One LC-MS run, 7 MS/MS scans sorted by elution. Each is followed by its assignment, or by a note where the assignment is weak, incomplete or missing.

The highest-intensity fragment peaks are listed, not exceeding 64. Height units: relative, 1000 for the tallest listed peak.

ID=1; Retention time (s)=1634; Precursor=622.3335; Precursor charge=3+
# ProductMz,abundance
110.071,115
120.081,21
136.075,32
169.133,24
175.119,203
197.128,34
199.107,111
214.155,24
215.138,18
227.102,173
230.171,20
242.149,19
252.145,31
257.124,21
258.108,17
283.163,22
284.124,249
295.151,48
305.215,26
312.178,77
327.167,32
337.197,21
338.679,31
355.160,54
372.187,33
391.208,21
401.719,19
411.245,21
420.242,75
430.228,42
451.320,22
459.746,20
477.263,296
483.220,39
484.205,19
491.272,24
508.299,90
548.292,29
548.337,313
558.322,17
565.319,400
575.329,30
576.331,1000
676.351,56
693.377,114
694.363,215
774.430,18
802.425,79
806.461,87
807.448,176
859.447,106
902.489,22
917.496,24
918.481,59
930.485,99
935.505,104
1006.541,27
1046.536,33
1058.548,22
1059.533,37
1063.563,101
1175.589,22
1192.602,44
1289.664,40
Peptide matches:
- (tmtpro)-DGVPEGAQLQ(deam)GPVHR (prob. 0.85)
- (tmtpro)-DGVPEGAQ(deam)LQGPVHR (prob. 0.10)
Explained intensity: 87% | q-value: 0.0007 | Protein match: Y-box-binding protein 3 (YBX3, P16989)
Ions assigned (top candidate): 110.07 immonium H | 169.13 internal-VP-CO | 175.12 y1 | 197.13 internal-VP | 199.11 internal-PE-CO | 214.16 internal-QL-CO | 227.10 internal-PE | 242.15 internal-QL | 257.12 internal-GAQ | 258.11 internal-EGA | 283.16 y5++ | 284.12 internal-PEG | 295.15 y2-NH3 | 305.22 intact tag | 312.18 y2 | 355.16 internal-PEGA | 391.21 internal-GPVH | 411.25 y3 | 420.24 b1 | 459.75 y8-NH3++ | 477.26 b2 | 483.22 internal-PEGAQ | 491.27 y4-NH3 | 508.30 y4 | 548.29 y5-NH3 | 548.34 a3 | 558.32 b3-H2O | 565.32 y5 | 576.33 b3 | 694.36 y6 | 774.43 a5 | 802.43 b5 | 807.45 y7 | 859.45 b6 | 902.49 a7 | 918.48 y8-NH3 | 930.49 b7 | 935.51 y8 | 1006.54 y9 | 1046.54 y10-NH3 | 1058.55 b8 | 1063.56 y10 | 1175.59 y11-NH3 | 1192.60 y11 | 1289.66 y12

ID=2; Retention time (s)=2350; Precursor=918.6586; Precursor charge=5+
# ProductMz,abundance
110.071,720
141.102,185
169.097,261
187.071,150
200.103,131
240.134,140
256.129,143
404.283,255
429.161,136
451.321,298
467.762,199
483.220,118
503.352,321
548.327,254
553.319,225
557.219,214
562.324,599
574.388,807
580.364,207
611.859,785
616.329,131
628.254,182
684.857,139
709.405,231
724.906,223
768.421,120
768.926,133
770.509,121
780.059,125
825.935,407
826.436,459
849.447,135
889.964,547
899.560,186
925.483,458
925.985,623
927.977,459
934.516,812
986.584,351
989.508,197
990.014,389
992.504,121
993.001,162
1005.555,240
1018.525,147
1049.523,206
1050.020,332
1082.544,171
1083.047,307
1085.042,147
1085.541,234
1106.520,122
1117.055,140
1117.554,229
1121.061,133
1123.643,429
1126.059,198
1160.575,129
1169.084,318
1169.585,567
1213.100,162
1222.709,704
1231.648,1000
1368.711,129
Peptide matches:
- (tmtpro)-VVAPVESHVPESN(deam)QAQGESPAANEGTTVQHPEAPQEEK(tmtpro) via the M+2 peak (prob. 0.90)
Explained intensity: 93% | Protein match: Msx2-interacting protein (SPEN, Q96T58)
Ions assigned: 110.07 immonium H | 141.10 internal-AP-CO | 169.10 internal-AP | 187.07 internal-GE | 200.10 internal-QA | 240.13 internal-PAA | 256.13 internal-SPA | 404.28 b1 | 429.16 internal-PESN(deam) | 451.32 y1 | 467.76 y5++ | 483.22 internal-PAANE | 503.35 b2 | 553.32 b8-H2O++ | 557.22 internal-PESN(deam)Q | 562.32 b8++ | 574.39 b3 | 580.36 y2 | 611.86 b9++ | 616.33 y8++ | 628.25 internal-PESN(deam)QA | 684.86 y9++ | 709.41 y3 | 724.91 b11++ | 768.42 b12++ | 768.93 b12++ iso1 | 770.51 b5 | 825.94 b13++ | 826.44 b13++ iso1 | 889.96 b14++ | 925.48 b15++ | 925.99 b15++ iso1 | 927.98 y14++ | 934.52 y5 | 986.58 b7 | 989.51 b16++ | 990.01 b16++ iso1 | 992.50 y15++ | 993.00 y15++ iso1 | 1005.56 y6 | 1049.52 y16++ | 1050.02 y16++ iso1 | 1082.54 b18++ | 1083.05 b18++ iso1 | 1085.04 y17++ | 1085.54 y17++ iso1 | 1117.06 b19-H2O++ | 1117.55 b19-H2O++ iso1 | 1123.64 b8 | 1126.06 b19++ | 1160.58 y19-NH3++ | 1169.08 y19++ | 1169.59 y19++ iso1 | 1222.71 b9 | 1231.65 y8 | 1368.71 y9

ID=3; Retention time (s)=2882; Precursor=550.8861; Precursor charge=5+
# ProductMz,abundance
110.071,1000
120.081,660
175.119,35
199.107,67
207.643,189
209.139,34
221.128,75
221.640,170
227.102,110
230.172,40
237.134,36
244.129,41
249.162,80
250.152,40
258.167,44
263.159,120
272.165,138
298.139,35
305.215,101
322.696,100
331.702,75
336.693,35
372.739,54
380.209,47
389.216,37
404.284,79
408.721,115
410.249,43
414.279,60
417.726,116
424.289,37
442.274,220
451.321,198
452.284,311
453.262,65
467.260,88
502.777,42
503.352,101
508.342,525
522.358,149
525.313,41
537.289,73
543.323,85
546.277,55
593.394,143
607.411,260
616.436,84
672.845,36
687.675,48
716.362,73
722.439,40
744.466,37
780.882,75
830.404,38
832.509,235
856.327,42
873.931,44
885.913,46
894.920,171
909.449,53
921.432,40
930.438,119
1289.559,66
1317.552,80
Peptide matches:
- (tmtpro)-HTFSGVASVESSSGEAFHVGK(tmtpro) and a sodium ion in place of a proton (+21.982 Da), position not fixed by the fragments (prob. 0.90)
Protein match: Alpha-2-HS-glycoprotein (AHSG, P12763)
Ions assigned: 110.07 immonium H | 120.08 immonium F | 209.14 internal-HV-CO | 221.64 b1++ | 237.13 internal-HV | 244.13 internal-SGV | 263.16 b2-H2O++ | 272.17 b2++ | 305.22 intact tag | 336.69 b3-H2O++ | 372.74 y4++ | 380.21 b4-H2O++ | 389.22 b4++ | 408.72 b5-H2O++ | 414.28 a1 | 417.73 b5++ | 442.27 b1 | 451.32 y1 | 467.26 b6++ | 502.78 b7++ | 508.34 y2 | 525.31 b2-H2O | 537.29 b8-H2O++ | 543.32 b2 | 607.41 y3 | 672.85 y10++ | 687.68 y18+++ | 716.36 y11++ | 744.47 y4 | 780.88 y12++ | 873.93 y14++ | 885.91 b15-H2O++ | 894.92 b15++ | 909.45 y15++ | 921.43 b16-H2O++ | 930.44 b16++

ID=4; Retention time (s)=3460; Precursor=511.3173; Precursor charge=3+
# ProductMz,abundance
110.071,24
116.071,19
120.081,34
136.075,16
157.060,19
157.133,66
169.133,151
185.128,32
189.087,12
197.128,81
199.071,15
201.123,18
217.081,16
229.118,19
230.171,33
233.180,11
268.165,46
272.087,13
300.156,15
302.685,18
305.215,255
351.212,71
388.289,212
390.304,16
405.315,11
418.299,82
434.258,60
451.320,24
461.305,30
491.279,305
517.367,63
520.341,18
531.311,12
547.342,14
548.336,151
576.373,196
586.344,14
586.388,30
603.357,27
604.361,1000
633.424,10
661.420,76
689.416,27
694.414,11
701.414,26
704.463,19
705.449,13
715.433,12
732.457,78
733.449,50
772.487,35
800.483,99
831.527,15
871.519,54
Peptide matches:
- (tmtpro)-EGLPVALD(-h2o)K(tmtpro) (prob. 0.90)
Explained intensity: 74% | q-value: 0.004 | Protein match: RNA transcription, translation and transport factor protein (RTRAF, Q9Y224)
Ions assigned: 157.13 internal-AL-CO | 169.13 internal-PV-CO | 185.13 internal-AL | 197.13 internal-PV | 268.17 internal-GLP | 305.22 intact tag | 434.26 b1 | 451.32 y1 | 491.28 b2 | 531.31 y2-NH3 | 548.34 y2 | 576.37 a3 | 604.36 b3 | 661.42 y3 | 701.41 b4 | 715.43 y4-NH3 | 732.46 y4 | 772.49 a5 | 800.48 b5 | 831.53 y5 | 871.52 b6

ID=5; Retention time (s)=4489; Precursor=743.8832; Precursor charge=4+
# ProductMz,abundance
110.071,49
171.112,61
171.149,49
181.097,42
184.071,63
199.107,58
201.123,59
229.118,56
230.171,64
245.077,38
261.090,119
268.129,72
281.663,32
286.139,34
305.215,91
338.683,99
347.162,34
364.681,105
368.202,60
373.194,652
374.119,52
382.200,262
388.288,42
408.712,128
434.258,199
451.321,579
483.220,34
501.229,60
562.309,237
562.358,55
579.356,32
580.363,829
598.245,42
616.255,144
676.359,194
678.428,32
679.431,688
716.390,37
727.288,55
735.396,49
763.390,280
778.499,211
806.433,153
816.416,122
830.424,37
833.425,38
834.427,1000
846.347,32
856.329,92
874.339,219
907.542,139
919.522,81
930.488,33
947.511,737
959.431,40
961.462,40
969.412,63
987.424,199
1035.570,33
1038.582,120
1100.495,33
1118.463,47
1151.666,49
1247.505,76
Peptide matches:
- (tmtpro)-EQNSALPTSSQDEELMEVVEK(tmtpro) via the M+1 peak (prob. 0.99)
Explained intensity: 70% | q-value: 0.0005 | Protein match: Serine/arginine repetitive matrix protein 2 (SRRM2, Q9UQ35)
Ions assigned: 171.11 internal-PT-CO | 181.10 internal-PT-H2O | 199.11 internal-PT | 201.12 internal-EV-CO | 229.12 internal-EV | 245.08 internal-DE | 261.09 internal-ME | 268.13 internal-PTS-H2O | 286.14 internal-PTS | 305.22 intact tag | 374.12 internal-DEE | 434.26 b1 | 451.32 y1 | 501.23 internal-PTSSQ | 562.31 b2 | 580.36 y2 | 616.26 internal-PTSSQD | 676.36 b3 | 679.43 y3 | 735.40 a4 | 763.39 b4 | 778.50 y4 | 806.43 a5 | 816.42 b5-H2O | 834.43 b5 | 907.54 y5 | 919.52 a6 | 930.49 b6-NH3 | 947.51 b6 | 1038.58 y6 | 1151.67 y7

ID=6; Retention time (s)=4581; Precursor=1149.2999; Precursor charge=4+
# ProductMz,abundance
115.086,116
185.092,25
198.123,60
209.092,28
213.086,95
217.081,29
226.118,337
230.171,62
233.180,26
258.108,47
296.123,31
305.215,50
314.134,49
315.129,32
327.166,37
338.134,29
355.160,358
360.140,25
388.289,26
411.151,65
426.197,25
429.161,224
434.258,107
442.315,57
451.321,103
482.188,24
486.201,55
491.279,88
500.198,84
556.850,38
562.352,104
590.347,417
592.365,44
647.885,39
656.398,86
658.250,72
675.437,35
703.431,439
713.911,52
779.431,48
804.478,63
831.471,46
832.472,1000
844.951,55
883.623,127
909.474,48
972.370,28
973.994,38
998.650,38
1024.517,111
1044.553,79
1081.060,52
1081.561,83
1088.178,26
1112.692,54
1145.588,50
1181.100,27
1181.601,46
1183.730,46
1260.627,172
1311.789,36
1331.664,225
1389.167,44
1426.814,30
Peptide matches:
- (tmtpro)-EGVIEPDTDAPQEMGDENAEITEEMMDQANDK(tmtpro)K(tmtpro) via the M+2 peak (prob. 0.50)
- (tmtpro)-EGVIEPDTDAPQEMGDEN(deam)AEITEEMMDQANDK(tmtpro)K(tmtpro) via the M+1 peak (prob. 0.45)
Protein match: Hsc70-interacting protein (ST13, P50502)
Ions assigned (top candidate): 185.09 internal-PD-CO | 198.12 internal-PQ-CO | 213.09 internal-PD | 217.08 internal-DT | 226.12 internal-PQ | 258.11 internal-QE | 296.12 internal-PDT-H2O | 305.22 intact tag | 314.13 internal-PDT | 315.13 internal-ENA | 355.16 internal-PQE | 360.14 internal-TEE | 426.20 internal-APQE | 429.16 internal-PDTD | 434.26 b1 | 442.32 y2++ | 451.32 y1 | 486.20 internal-PQEM | 491.28 b2 | 500.20 internal-PDTDA | 556.85 y4++ | 562.35 a3 | 590.35 b3 | 592.37 y5++ | 647.89 y6-NH3++ | 656.40 y6++ | 658.25 internal-PQEMGD | 675.44 a4 | 703.43 b4 | 713.91 y7++ | 779.43 y8++ | 804.48 a5 | 832.47 b5 | 844.95 y9++ | 883.62 y2 | 909.47 y10++ | 973.99 y11++ | 998.65 y3 | 1024.52 y12++ | 1044.55 b7 | 1081.06 y13++ | 1081.56 y13++ iso1 | 1112.69 y4 | 1181.10 y15++ | 1181.60 y15++ iso1 | 1183.73 y5 | 1260.63 b9 | 1311.79 y6 | 1331.66 b10 | 1426.81 y7

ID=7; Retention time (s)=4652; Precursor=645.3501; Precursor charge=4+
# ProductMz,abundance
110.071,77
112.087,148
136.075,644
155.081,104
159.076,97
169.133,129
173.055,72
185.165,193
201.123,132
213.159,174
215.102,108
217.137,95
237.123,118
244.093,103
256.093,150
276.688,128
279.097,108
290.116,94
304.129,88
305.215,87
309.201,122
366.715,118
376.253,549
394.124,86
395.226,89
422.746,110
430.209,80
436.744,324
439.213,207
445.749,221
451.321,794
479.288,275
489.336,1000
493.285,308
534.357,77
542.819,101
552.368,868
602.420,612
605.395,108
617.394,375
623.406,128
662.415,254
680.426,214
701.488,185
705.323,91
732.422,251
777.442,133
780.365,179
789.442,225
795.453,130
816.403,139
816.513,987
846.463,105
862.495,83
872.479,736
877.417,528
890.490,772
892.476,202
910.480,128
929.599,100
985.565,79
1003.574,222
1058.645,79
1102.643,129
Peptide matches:
- (tmtpro)-AIQDGTIVLMGTYDDGATK(tmtpro) via the M+1 peak (prob. 0.99)
Explained intensity: 60% | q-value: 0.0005 | Protein match: Protein FAM3C (FAM3C, Q92520)
Ions assigned: 136.08 immonium Y | 159.08 internal-GT | 173.06 internal-DG | 185.17 internal-IV-CO | 213.16 internal-IV | 244.09 internal-QD | 276.69 y2++ | 279.10 internal-YD | 290.12 internal-MGT | 305.22 intact tag | 376.25 b1 | 394.12 internal-YDD | 451.32 y1 | 489.34 b2 | 534.36 y2-H2O | 552.37 y2 | 605.40 y3-H2O | 617.39 b3 | 623.41 y3 | 662.42 y4-H2O | 680.43 y4 | 732.42 b4 | 777.44 y5-H2O | 789.44 b5 | 795.45 y5 | 862.50 a6 | 872.48 b6-H2O | 890.49 b6 | 892.48 y6-H2O | 910.48 y6 | 985.57 b7-H2O | 1003.57 b7 | 1102.64 b8

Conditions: Material from Homo sapiens was analysed. Sample details: material: cells. Protease used: trypsin. Precursors were fragmented using HCD.